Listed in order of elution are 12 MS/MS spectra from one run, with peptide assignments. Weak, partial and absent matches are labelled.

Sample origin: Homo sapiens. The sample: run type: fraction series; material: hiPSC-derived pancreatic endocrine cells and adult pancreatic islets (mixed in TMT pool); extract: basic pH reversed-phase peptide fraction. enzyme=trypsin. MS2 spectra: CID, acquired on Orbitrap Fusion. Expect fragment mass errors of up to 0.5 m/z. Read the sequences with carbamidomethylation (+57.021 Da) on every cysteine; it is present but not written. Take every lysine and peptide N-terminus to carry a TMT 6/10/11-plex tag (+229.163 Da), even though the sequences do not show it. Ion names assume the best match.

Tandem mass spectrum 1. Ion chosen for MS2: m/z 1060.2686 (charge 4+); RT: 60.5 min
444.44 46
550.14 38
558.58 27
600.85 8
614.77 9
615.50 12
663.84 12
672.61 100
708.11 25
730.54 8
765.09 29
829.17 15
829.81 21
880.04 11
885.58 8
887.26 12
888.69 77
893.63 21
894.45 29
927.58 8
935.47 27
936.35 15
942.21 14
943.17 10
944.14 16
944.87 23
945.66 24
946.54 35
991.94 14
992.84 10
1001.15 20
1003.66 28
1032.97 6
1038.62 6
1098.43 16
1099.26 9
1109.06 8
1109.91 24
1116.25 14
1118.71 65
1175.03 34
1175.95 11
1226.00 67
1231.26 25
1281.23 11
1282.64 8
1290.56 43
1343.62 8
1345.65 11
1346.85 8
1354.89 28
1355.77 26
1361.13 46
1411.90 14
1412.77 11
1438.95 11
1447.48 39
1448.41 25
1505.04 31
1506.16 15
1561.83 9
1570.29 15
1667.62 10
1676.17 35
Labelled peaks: 1098.43: y(7) | 550.14: y(7)(2+) | 888.69: y(13)(2+) | 1118.71: y(17)(2+) | 1175.03: y(18)(2+) | 1226.00: y(19)(2+) | 1290.56: y(20)(2+) | 1354.89: y(21)(2+) | 1411.90: y(22)(2+) | 1447.48: y(23)(2+) | 1505.04: y(24)(2+) | 444.44: b(4)(2+) | 558.58: b(6)(2+) | 614.77: b(7)(2+) | 1343.62: b(8) | 672.61: b(8)(2+) | 708.11: b(9)(2+) | 765.09: b(10)(2+) | 944.87: b(13)(2+) | 1001.15: b(14)(2+) | 1116.25: b(16)(2+) | 1231.26: b(18)(2+) | 1282.64: y(9)-H2O | 1345.65: y(21)-H2O(2+) | 1003.66: y(15)(2+) or y(24)(3+) | 1099.26: y(7) iso1
Putative IDs:
1. NKADNNIDANEETLETDDTTICSDRPPENEK with an M+2 precursor: 0.55
2. NKADNNIDAN(+0.98)EETLETDDTTICSDRPPENEK with an M+1 precursor: 0.35
Source protein: Activating transcription factor 7-interacting protein 1 (ATF7IP, Q6VMQ6)
Measured neutral mass: 4237.045 Da (M+2 peak)

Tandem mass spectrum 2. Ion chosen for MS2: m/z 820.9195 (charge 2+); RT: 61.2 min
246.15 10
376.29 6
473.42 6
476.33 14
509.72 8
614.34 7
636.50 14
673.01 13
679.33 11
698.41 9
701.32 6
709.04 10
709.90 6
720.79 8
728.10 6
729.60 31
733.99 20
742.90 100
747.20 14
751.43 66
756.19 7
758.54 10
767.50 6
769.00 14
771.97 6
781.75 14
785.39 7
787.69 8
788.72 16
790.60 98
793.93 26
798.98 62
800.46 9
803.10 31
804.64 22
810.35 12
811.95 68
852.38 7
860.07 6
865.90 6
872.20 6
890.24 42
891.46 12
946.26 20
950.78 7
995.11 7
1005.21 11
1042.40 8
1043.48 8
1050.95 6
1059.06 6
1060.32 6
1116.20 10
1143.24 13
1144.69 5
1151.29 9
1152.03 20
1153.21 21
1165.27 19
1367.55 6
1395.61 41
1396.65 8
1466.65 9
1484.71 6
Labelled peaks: 246.15: y(2) | 476.33: y(4) | 890.24: y(8) | 636.50: b(4) | 751.43: b(5) | 852.38: b(6) | 1395.61: b(11) | 1466.65: b(12) | 811.95: parent-H2O(2+) | 1396.65: b(11) iso1
Putative IDs:
1. AALEDTLAETEAR, carrying a sodium ion in place of a proton (+21.982 Da) at an undetermined site: 0.90
Source protein: Keratin, type I cytoskeletal 19 (KRT19, P08727)
Measured neutral mass: 1639.824 Da

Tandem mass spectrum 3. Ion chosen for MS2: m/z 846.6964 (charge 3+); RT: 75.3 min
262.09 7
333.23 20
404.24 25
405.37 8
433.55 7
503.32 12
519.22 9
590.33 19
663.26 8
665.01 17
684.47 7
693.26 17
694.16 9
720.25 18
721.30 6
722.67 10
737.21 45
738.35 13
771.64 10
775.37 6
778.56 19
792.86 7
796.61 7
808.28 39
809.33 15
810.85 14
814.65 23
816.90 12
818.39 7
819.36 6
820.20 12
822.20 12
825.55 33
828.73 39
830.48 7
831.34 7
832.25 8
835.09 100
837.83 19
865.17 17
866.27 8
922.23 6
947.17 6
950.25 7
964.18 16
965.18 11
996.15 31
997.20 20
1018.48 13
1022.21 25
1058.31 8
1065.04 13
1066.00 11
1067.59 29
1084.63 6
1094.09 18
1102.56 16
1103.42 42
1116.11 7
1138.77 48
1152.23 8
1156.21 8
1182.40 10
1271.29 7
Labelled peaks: 262.09: y(2) | 333.23: y(3) | 404.24: y(4) | 503.32: y(5) | 663.26: y(6) | 720.25: y(7) | 835.09: y(8) | 964.18: y(9) | 1152.23: y(11) | 771.64: y(15)(2+) | 519.22: b(3) | 590.33: b(4) | 737.21: b(5) | 808.28: b(6) | 996.15: b(8) | 1156.21: b(9) | 1271.29: b(10) | 665.01: b(11)(2+) | 693.26: b(12)(2+) | 1067.59: b(19)(2+) | 1103.42: b(20)(2+) | 1138.77: b(21)(2+) | 1182.40: b(22)(2+) | 947.17: y(9)-NH3 | 1058.31: b(19)-H2O(2+) | 1094.09: b(20)-H2O(2+) | 865.17: y(17)(2+) or b(7) | 405.37: y(4) iso1 | 721.30: y(7) iso1 | 738.35: b(5) iso1 | 809.33: b(6) iso1 | 965.18: y(9) iso1 | 997.20: b(8) iso1
Putative IDs:
1. SMAAFAGMCDGGSTEDGCVAASR with an M+1 precursor: 0.99
Modifications: only the fixed ones
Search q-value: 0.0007
Source protein: Arginine-glutamic acid dipeptide repeats protein (RERE, Q9P2R6)
Measured neutral mass: 2537.067 Da (M+1 peak)

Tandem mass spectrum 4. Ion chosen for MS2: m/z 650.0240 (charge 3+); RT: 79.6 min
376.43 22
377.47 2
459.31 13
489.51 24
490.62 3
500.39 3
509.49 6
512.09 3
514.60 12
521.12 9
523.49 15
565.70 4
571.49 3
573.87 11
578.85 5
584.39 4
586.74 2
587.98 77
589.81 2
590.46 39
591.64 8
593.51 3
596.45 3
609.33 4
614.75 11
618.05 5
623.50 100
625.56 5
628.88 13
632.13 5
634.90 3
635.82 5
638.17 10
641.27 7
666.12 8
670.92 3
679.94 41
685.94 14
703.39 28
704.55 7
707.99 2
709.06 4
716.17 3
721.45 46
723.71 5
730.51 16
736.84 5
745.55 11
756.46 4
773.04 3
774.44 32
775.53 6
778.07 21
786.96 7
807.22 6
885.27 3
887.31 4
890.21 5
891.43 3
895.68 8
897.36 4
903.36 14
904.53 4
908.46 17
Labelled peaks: 376.43: y(1) | 489.51: y(2) | 590.46: y(3) | 703.39: y(4) | 774.44: y(5) | 521.12: y(7)(2+) | 745.55: y(11)(2+) | 459.31: b(3) | 908.46: b(7) | 523.49: b(8)(2+) | 587.98: b(9)(2+) | 623.50: b(10)(2+) | 679.94: b(11)(2+) | 730.51: b(12)(2+) | 721.45: b(12)-H2O(2+) | 778.07: b(13)-H2O(2+) | 377.47: y(1) iso1 | 490.62: y(2) iso1 | 591.64: y(3) iso1 | 704.55: y(4) iso1 | 775.53: y(5) iso1
Putative IDs:
1. GGN(+0.98)NSFTHEALTLK: 0.90
Modifications: deamidation on N3
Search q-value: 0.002
Source protein: Signal recognition particle receptor subunit alpha (SRPRA, P08240)
Measured neutral mass: 1947.050 Da

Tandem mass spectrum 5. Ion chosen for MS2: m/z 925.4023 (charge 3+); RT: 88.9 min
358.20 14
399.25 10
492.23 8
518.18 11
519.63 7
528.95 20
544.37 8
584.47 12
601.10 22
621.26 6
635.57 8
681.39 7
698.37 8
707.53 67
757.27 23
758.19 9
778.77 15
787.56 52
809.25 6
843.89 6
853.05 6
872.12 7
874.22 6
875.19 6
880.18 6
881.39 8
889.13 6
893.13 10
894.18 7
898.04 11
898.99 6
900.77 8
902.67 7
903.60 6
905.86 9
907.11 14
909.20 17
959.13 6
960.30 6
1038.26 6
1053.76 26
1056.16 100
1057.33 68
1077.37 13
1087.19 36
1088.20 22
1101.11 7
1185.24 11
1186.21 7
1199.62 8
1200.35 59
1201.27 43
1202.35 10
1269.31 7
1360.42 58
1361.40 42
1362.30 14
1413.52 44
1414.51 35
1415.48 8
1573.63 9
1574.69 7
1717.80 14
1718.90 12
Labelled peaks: 399.25: y(3) | 601.10: y(5) | 757.27: y(7) | 872.12: y(8) | 959.13: y(9) | 1056.16: y(10) | 528.95: y(10)(2+) | 1185.24: y(11) | 1413.52: y(13) | 707.53: y(13)(2+) | 1573.63: y(14) | 787.56: y(14)(2+) | 843.89: y(15)(2+) | 1077.37: y(19)(2+) | 492.23: b(2) | 621.26: b(3) | 809.25: b(5) | 544.37: b(7)(2+) | 1200.35: b(8) | 1360.42: b(9) | 1717.80: b(12) | 1038.26: y(10)-H2O | 698.37: y(13)-H2O(2+) | 778.77: y(14)-NH3(2+) or y(14)-H2O(2+) | 1087.19: b(7) or b(17)(2+) | 758.19: y(7) iso1 | 1057.33: y(10) iso1 | 1186.21: y(11) iso1 | 1201.27: b(8) iso1 | 1361.40: b(9) iso1 | 1414.51: y(13) iso1 | 1574.69: y(14) iso1 | 1718.90: b(12) iso1
Putative IDs:
1. FDESTDYICPMEPSDGVSDSHR with an M+1 precursor: 0.99
Modifications: only the fixed ones
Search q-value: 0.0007
Source protein: Liprin-beta-2 (PPFIBP2, Q8ND30)
Measured neutral mass: 2773.185 Da (M+1 peak)

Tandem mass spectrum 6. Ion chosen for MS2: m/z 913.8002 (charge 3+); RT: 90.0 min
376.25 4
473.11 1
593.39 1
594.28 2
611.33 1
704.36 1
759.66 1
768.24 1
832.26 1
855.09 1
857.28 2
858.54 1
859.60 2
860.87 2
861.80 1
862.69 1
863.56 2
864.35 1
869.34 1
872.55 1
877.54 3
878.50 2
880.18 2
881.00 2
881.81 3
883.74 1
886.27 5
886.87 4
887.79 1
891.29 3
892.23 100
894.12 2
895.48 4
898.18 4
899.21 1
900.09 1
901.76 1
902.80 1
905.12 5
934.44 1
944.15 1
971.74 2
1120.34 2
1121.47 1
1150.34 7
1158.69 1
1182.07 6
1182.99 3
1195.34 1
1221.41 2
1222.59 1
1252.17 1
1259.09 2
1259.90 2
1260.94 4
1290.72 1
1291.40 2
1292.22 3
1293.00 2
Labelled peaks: 376.25: y(1) | 898.18: y(11)(2+)
Putative IDs:
1. EM(+15.99)QYFMQQWTGTNKDK with an M+1 precursor: 0.75
Measured neutral mass: 2738.379 Da (M+1 peak)

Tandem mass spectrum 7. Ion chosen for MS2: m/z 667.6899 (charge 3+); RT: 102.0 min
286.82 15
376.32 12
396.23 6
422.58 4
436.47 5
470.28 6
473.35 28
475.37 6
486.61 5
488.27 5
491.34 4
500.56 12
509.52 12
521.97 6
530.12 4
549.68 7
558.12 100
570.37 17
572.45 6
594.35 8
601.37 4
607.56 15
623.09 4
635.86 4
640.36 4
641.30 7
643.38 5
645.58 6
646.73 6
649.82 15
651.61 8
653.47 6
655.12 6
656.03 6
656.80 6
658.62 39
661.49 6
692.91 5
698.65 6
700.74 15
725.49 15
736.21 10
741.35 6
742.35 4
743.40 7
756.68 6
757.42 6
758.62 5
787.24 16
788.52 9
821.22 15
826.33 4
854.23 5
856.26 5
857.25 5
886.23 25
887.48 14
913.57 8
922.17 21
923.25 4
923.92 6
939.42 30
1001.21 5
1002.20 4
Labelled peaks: 488.27: y(5) | 658.62: y(7) | 787.24: y(8) | 886.23: y(9) | 286.82: b(3)(2+) | 558.12: b(7)(2+) | 607.56: b(8)(2+) | 700.74: b(10)(2+) | 821.22: b(12)(2+)
Putative IDs:
1. ARDWLQDVEGLQAGGR with an M+1 precursor: 0.99
Modifications: only the fixed ones
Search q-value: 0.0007
Source protein: Lysine-specific demethylase 5B (KDM5B, Q9UGL1)
Measured neutral mass: 2000.048 Da (M+1 peak)

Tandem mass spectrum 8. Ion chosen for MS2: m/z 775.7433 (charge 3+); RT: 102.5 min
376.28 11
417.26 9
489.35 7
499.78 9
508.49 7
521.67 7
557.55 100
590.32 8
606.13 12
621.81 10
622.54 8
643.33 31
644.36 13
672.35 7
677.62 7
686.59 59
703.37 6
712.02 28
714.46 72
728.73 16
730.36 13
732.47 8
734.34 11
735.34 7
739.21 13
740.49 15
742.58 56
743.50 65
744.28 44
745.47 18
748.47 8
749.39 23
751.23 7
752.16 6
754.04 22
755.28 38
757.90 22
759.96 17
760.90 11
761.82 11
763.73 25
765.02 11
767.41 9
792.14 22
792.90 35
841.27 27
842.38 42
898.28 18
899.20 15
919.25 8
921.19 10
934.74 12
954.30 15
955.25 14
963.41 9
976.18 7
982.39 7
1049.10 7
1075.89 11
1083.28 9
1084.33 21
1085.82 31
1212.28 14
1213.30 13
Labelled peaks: 417.26: y(3) | 643.33: y(5) | 742.58: y(6) | 728.73: y(12)(2+) | 963.41: y(16)(2+) | 740.49: b(5) | 499.78: b(7)(2+) | 557.55: b(8)(2+) | 621.81: b(9)(2+) | 686.59: b(10)(2+) | 792.90: b(12)(2+) | 842.38: b(13)(2+) | 644.36: y(5) iso1
Putative IDs:
1. LGRPSEEDEELVVPELER: 0.99
Modifications: only the fixed ones
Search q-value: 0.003
Source protein: A disintegrin and metalloproteinase with thrombospondin motifs 1 (ADAMTS1, Q9UHI8)
Measured neutral mass: 2324.208 Da

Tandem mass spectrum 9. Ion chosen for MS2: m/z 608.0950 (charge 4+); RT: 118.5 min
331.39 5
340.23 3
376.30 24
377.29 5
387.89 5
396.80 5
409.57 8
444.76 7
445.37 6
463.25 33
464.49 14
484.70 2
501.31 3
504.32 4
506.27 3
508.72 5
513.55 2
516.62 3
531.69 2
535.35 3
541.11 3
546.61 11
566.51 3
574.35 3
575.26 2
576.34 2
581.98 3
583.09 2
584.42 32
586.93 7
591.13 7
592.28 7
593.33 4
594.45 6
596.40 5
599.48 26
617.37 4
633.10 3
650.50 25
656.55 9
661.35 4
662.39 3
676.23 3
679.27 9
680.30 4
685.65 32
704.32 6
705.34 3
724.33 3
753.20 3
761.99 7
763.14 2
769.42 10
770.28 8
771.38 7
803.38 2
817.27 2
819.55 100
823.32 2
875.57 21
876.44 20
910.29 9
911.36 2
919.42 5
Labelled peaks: 376.30: y(1) | 463.25: y(2) | 592.28: y(3) | 679.27: y(4) | 506.27: b(2) | 704.32: b(4) | 769.42: b(13)(2+) | 875.57: b(15)(2+) | 661.35: y(4)-H2O | 377.29: y(1) iso1 | 680.30: y(4) iso1 | 705.34: b(4) iso1
Putative IDs:
1. EFVVIAPAAHSDAVLSESK with an M+1 precursor: 0.99
Modifications: only the fixed ones
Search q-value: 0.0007
Source protein: Rab3 GTPase-activating protein catalytic subunit (RAB3GAP1, Q15042)
Measured neutral mass: 2428.351 Da (M+1 peak)

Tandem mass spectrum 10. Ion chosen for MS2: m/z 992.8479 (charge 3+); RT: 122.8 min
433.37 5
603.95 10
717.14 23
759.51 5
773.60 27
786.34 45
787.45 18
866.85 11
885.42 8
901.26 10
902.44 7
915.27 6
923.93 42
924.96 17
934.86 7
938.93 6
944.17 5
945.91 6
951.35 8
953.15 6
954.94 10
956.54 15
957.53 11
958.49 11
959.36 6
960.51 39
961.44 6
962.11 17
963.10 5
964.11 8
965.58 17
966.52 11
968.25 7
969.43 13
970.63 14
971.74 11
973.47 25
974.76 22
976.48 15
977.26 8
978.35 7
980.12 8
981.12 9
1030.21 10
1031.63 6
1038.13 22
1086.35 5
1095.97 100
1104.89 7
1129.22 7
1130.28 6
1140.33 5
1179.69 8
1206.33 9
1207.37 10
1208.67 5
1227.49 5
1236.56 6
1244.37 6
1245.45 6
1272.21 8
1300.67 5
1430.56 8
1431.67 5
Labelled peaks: 433.37: y(2) | 786.34: y(6) | 901.26: y(7) | 1430.56: y(11) | 885.42: y(14)(2+) | 603.95: b(7)(2+) | 717.14: b(9)(2+) | 773.60: b(10)(2+) | 866.85: b(11)(2+) | 923.93: b(12)(2+) | 973.47: b(13)(2+) | 1038.13: b(14)(2+) | 1095.97: b(15)(2+) | 1179.69: b(17)(2+) | 1236.56: b(18)(2+) | 1272.21: b(19)(2+) | 1300.67: b(20)(2+) | 970.63: b(5)-H2O | 960.51: a(5) | 787.45: y(6) iso1 | 902.44: y(7) iso1 | 971.74: b(5)-H2O iso1 | 1431.67: y(11) iso1
Putative IDs:
1. SKPGCSMPEIWDVEDPANAGK with an M+1 precursor: 0.99
Modifications: only the fixed ones
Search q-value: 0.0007
Source protein: Protein C-mannosyl-transferase DPY19L1 (DPY19L1, Q2PZI1)
Measured neutral mass: 2975.522 Da (M+1 peak)

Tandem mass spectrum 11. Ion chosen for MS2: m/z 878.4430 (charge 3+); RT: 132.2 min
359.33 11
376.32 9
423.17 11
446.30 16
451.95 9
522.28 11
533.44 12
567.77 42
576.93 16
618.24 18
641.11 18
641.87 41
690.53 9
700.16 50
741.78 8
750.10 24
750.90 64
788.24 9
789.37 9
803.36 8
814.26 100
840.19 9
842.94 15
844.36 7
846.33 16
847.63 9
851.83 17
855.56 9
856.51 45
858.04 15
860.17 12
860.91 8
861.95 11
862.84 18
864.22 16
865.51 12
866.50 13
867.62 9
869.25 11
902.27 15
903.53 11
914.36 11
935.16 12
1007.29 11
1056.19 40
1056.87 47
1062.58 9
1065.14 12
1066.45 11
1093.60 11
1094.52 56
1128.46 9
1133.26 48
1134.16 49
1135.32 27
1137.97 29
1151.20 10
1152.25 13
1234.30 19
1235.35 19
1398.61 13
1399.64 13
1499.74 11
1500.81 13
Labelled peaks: 788.24: y(7) | 935.16: y(8) | 1133.26: y(10) | 567.77: y(10)(2+) | 1234.30: y(11) | 1151.20: y(20)(2+) | 803.36: b(5) | 902.27: b(6) | 1065.14: b(7) | 1152.25: b(8) | 1398.61: b(10) | 700.16: b(10)(2+) | 750.10: b(11)(2+) | 1094.52: b(17)(2+) | 840.19: b(13)-H2O(2+) | 1128.46: b(18)-H2O(2+) | 1399.64: b(10) iso1
Putative IDs:
1. TQSEQVYSFVTPTFDQVSPSR with an M+1 precursor: 0.80
2. TQSEQVYSFVTPTFDQ(+0.98)VSPSR: 0.20
Source protein: Plexin-A3 (PLXNA3, P51805)
Measured neutral mass: 2632.307 Da (M+1 peak)

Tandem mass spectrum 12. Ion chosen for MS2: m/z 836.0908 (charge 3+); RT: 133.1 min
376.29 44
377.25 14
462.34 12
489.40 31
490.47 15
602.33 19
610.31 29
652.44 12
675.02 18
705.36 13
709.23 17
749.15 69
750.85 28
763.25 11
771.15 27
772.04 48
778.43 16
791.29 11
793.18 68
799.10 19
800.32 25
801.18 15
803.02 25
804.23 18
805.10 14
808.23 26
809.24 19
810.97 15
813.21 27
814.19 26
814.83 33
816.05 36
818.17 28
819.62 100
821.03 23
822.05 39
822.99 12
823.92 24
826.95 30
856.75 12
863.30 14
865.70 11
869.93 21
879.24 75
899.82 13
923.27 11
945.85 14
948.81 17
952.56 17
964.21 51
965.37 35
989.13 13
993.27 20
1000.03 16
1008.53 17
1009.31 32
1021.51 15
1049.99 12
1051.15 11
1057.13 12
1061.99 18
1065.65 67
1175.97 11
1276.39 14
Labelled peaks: 376.29: y(1) | 489.40: y(2) | 602.33: y(3) | 948.81: y(14)(2+) | 610.31: b(4) | 675.02: b(11)(2+) | 822.05: b(13)(2+) | 879.24: b(14)(2+) | 952.56: b(15)(2+) | 1009.31: b(16)(2+) | 1065.65: b(17)(2+) | 869.93: b(14)-H2O(2+) | 1000.03: b(16)-H2O(2+) | 377.25: y(1) iso1
Putative IDs:
1. GHGEPQEPGDDFFNM(+15.99)LIK with an M+1 precursor: 0.99
Modifications: oxidation on M15
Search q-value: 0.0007
Source protein: G-protein-signaling modulator 1 (GPSM1, Q86YR5)
Measured neutral mass: 2505.251 Da (M+1 peak)